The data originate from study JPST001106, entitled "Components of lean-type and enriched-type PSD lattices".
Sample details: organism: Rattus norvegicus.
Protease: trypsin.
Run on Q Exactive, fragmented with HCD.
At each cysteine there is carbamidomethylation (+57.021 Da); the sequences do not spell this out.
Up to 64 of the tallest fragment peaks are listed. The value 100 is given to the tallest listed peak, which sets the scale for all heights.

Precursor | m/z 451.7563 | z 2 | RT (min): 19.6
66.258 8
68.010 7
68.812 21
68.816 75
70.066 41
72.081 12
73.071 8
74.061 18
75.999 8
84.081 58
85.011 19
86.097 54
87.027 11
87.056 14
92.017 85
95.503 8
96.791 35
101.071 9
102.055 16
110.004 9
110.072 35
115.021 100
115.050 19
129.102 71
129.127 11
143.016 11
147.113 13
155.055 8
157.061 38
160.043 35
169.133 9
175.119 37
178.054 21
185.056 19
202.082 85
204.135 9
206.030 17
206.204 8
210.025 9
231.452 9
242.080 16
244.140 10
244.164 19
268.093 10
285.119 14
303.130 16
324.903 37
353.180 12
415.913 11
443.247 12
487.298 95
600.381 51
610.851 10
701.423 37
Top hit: SNTLSRPK [0.99]
Modifications: none | Mass error: -0.1 ppm | Explained intensity: 43% | Cleavages seen: 5 of 7 | Measured neutral mass: 901.498 Da | Order not shown by the fragments: S1-N2, S5-R6
Fragment matches:
- 147.11: y1
- 244.16: y2
- 487.30: y4
- 600.38: y5
- 701.42: y6
- 202.08: b2
- 303.13: b3
- 129.10: y1-H2O
- 185.06: b2-NH3
- 285.12: b3-H2O
- 443.25: p-NH3++
- 70.07: Imm-P
- 74.06: Imm-T
- 84.08: Imm-K-NH3
- 86.10: Imm-L/I
- 87.06: Imm-N